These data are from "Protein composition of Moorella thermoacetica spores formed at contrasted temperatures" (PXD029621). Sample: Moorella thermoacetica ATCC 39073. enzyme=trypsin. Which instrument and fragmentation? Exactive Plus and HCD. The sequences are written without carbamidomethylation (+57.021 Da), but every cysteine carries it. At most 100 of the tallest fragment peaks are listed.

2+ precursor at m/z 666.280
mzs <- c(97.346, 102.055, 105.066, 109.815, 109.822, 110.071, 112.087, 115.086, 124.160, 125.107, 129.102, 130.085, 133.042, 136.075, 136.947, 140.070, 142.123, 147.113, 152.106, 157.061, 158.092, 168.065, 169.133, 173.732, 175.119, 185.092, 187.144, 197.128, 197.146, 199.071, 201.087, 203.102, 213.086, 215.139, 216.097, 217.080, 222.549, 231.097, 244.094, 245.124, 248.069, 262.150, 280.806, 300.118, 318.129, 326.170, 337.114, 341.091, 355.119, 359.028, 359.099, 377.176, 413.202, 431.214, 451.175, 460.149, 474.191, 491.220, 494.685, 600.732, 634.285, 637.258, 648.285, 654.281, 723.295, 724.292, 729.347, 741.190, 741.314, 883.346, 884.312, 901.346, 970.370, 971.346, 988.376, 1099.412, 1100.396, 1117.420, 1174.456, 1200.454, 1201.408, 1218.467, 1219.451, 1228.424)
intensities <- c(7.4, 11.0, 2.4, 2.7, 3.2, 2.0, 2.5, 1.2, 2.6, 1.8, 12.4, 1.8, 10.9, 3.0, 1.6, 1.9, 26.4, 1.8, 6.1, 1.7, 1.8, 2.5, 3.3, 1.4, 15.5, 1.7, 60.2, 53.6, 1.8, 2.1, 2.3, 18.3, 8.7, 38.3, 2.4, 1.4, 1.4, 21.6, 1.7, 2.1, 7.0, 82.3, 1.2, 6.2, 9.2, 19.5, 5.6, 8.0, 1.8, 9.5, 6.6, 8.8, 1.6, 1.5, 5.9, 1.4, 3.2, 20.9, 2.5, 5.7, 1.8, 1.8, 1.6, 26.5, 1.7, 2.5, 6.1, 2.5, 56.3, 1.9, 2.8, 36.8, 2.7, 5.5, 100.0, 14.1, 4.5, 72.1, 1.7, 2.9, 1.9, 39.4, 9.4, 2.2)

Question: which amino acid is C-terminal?
That is arginine (R).

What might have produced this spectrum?
ITESCSYNDSR (0.99)

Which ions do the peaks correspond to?
imm E 102.055
imm R-17 112.087
imm C(cam) 133.042
imm Y 136.075
y1-17 158.092
y1 175.119
a2 187.144
b2-18 197.128
internal ES-18 199.071
internal TE-28 203.102
internal TE-18 213.086
b2 215.139
internal ES 217.080
internal TE 231.097
y2-17 245.124
internal SC 248.069
y2 262.150
internal TES-18 300.118
internal TES 318.129
b3-18 326.170
y3 377.176
b4-18 413.202
b4 431.214
y7^2 451.175
y4-17 474.191
y4 491.220
y10-18^2 600.732
y5-17 637.258
y5 654.281
y6-17 724.292
y6 741.314
y7-17 884.312
y7 901.346
y8-18 970.370
y8-17 971.346
y8 988.376
y9-18 1099.412
y9-17 1100.396
y9 1117.420
y10-18 1200.454
y10 1218.467

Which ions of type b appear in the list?
b2 and b4.

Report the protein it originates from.
Peptidase U62, modulator of DNA gyrase (Moth_1541, Q2RI89), residues 148 to 158 (not unique: other genes encoding it, 1).

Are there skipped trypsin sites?
None were missed.